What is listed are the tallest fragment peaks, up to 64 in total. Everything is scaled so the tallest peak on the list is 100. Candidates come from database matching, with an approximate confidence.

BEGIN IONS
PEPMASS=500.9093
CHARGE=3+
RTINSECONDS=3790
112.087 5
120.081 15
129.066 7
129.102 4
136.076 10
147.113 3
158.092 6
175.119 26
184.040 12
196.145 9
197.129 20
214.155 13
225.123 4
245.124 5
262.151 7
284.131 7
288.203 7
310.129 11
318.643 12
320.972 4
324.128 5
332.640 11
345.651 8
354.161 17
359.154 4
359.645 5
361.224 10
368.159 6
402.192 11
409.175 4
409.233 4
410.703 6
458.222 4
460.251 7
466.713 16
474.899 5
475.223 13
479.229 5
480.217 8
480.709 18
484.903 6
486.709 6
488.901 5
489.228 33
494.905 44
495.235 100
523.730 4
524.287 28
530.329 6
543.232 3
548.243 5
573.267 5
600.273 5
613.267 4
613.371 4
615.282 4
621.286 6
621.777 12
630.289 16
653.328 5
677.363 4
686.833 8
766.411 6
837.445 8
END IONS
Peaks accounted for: none
Best candidate: unassigned
Observed mass: 1499.706 Da

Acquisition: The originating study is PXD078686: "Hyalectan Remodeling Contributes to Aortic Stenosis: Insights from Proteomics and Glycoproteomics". Species: Homo sapiens. The proteins underwent trypsin digestion. Instrument and fragmentation method: Q Exactive HF, HCD.